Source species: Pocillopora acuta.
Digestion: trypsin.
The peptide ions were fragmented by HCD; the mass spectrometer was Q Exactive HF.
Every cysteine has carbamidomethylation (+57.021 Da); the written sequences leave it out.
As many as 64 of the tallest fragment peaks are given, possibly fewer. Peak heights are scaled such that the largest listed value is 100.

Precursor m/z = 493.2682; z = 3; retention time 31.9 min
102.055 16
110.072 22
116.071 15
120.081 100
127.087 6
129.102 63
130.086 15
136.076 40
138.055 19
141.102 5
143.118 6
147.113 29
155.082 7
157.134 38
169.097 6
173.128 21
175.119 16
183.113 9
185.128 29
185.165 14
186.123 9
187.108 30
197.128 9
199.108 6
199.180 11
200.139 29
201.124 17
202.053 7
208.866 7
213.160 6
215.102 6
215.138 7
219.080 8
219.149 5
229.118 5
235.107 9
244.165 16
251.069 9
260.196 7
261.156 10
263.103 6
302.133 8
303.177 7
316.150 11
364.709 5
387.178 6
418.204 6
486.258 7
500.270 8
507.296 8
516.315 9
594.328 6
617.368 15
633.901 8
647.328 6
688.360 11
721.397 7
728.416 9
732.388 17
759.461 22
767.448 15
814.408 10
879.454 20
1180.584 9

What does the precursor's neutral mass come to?
1476.783 Da, which is the difference m/z − 1.00728 multiplied by 3.

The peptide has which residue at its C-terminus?
That is lysine (K).

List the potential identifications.
1) LAISDVFDTSGKPK (confident, 99%)

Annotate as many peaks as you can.
y1 147.113; y2 244.165; y5 516.315; y7 732.388; y8 879.454; y11 1180.584; b2 185.128; b5 500.270; y1-H2O 129.102; y1-NH3 130.086; a2 157.134; int. SDV 302.133; int. ISD 316.150; imm(F) 120.081

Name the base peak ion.
mz=120.081; ion=imm(F); description=the immonium ion of phenylalanine

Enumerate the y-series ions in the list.
y1, y2, y5, y7, y8 and y11.

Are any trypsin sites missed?
No site was missed.

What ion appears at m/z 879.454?
m/z: 879.454 | Ion: y8 | Description: the last 8 residues (FDTSGKPK), charge 1+